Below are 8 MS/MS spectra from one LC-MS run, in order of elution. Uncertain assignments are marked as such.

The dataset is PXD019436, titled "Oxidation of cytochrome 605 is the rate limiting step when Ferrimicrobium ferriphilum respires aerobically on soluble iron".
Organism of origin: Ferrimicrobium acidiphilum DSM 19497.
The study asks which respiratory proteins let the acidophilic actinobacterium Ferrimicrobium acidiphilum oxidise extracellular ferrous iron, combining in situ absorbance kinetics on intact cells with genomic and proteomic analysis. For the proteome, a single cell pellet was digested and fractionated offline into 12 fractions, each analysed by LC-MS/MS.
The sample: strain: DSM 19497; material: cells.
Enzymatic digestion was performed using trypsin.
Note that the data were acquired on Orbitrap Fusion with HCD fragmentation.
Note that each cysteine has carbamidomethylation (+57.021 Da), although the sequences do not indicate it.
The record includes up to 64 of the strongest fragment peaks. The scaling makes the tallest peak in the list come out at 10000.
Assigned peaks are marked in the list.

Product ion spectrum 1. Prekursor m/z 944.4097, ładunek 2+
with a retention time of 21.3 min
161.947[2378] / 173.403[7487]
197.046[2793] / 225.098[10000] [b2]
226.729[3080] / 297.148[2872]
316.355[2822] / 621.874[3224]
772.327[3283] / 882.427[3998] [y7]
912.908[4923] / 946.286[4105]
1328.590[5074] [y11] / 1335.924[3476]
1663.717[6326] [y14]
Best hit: SHSFTTGQCPVM[Oxidation]SYNR
P(correct): 60%
Observed mass: 1886.805 Da

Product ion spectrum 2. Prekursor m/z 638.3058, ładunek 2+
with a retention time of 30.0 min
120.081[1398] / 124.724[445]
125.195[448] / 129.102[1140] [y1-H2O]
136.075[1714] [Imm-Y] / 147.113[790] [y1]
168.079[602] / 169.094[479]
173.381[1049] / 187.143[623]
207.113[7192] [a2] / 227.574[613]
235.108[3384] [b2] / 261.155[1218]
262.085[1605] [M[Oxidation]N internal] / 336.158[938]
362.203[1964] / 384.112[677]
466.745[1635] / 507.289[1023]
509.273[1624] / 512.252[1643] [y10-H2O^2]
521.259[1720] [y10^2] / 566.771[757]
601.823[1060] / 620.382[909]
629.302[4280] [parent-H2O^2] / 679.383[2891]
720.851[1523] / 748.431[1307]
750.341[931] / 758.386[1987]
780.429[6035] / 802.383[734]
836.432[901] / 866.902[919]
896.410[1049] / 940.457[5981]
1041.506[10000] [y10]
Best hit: AYGGAYVVM[Oxidation]NSK
P(correct): 60%
Observed mass: 1274.597 Da

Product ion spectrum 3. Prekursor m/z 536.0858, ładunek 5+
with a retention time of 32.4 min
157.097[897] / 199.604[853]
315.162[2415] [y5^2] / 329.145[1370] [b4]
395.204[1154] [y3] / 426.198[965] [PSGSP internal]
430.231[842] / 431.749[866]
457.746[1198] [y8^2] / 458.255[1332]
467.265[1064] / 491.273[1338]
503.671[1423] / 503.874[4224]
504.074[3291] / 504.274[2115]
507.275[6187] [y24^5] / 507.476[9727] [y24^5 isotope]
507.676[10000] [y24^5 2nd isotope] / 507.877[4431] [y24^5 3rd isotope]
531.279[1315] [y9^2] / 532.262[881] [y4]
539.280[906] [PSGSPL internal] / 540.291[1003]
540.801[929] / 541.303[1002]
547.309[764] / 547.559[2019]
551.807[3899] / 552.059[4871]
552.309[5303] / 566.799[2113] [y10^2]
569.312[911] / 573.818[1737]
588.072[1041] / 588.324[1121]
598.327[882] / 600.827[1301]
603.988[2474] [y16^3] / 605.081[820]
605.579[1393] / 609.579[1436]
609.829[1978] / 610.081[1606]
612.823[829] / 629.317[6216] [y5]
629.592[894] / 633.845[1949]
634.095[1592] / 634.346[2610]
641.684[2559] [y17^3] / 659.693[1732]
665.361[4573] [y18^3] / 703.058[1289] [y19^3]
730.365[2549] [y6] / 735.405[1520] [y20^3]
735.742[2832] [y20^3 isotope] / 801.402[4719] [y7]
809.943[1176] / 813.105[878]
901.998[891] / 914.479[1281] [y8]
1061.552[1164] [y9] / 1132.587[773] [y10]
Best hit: SGPSGSPLALSRPHSLAFLATPHGYR
P(correct): 99%
Precursor error: -0.2 ppm
Matched intensity: 54%
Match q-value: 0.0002
Observed mass: 2675.393 Da

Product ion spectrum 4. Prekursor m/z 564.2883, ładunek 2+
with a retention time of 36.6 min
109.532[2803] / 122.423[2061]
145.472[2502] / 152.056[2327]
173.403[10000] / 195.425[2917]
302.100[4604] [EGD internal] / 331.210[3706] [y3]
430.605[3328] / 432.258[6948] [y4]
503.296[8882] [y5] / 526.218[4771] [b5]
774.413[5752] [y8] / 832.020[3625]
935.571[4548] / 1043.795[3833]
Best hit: [Gln->pyro-Glu]-QLEGDVATGVR
P(correct): 99%
Precursor error: +0.2 ppm
Matched intensity: 48%
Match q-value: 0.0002
Observed mass: 1126.562 Da

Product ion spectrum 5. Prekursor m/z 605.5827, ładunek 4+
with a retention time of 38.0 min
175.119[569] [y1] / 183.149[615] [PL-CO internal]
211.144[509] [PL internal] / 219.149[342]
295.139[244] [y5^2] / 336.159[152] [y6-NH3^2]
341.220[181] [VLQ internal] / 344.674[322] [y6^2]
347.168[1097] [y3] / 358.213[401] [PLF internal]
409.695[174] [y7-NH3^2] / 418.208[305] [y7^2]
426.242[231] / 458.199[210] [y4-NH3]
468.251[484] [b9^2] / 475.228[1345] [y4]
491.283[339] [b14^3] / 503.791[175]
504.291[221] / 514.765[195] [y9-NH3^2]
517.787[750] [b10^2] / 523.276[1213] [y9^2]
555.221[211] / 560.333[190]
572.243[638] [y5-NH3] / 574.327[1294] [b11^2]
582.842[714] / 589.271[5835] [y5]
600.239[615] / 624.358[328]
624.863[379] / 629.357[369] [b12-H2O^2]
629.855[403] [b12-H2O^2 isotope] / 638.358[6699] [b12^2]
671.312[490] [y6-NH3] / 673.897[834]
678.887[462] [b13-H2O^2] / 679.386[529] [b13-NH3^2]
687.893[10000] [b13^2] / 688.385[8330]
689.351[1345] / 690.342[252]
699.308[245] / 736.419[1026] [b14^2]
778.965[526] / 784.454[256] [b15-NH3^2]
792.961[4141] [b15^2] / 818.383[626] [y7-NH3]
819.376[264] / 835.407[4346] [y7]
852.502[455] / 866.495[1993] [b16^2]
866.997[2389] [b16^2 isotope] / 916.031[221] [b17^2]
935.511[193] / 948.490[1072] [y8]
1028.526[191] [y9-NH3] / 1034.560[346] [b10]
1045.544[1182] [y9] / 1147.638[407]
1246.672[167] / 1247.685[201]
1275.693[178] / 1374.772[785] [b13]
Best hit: KPATLETGHVLQVPLFVNQGDR
P(correct): 99%
Precursor error: -0.1 ppm
Matched intensity: 76%
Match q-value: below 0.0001
Observed mass: 2418.302 Da

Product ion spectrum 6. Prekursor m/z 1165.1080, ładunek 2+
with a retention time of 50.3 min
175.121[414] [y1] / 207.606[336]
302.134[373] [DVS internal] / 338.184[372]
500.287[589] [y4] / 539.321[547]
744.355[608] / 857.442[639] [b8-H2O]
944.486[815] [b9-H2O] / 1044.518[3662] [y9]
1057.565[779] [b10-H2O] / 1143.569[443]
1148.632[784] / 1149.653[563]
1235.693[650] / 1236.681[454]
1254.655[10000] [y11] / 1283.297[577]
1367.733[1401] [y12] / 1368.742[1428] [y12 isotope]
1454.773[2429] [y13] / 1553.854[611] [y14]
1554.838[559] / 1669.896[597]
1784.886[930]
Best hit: LTIAFDDVSLPLPQMTSPDIR
P(correct): 90%
Precursor error: -0.9 ppm
Matched intensity: 76%
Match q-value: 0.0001
Observed mass: 2328.201 Da

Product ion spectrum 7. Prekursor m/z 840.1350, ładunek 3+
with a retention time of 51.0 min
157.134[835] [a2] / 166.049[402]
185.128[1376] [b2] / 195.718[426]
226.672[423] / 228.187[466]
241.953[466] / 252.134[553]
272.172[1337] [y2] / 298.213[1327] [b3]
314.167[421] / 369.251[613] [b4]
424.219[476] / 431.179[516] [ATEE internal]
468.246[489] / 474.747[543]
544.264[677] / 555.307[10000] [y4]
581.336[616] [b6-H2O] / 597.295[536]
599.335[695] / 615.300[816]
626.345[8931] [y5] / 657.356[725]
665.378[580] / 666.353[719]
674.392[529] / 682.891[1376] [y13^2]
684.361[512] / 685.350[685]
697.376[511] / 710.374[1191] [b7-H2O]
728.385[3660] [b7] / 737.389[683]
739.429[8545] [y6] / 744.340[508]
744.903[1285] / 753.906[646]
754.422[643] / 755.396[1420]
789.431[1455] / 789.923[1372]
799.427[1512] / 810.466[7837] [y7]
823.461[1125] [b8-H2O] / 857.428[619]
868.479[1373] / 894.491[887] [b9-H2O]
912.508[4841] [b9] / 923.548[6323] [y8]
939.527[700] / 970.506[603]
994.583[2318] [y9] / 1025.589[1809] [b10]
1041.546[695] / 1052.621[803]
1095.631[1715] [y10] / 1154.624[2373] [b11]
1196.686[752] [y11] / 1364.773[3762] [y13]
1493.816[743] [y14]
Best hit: AIIATEEIALEPATTALALAPWPR
P(correct): 99%
Precursor error: -0.4 ppm
Matched intensity: 74%
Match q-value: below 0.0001
Observed mass: 2517.383 Da

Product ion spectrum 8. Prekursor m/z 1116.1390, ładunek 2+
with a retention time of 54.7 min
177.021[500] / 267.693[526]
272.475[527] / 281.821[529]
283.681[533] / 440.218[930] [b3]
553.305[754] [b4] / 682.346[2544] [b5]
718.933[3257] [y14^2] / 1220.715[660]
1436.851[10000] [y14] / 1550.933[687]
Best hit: LYYLEIPPVLFAPVVEAVAK
P(correct): 60%
Observed mass: 2230.263 Da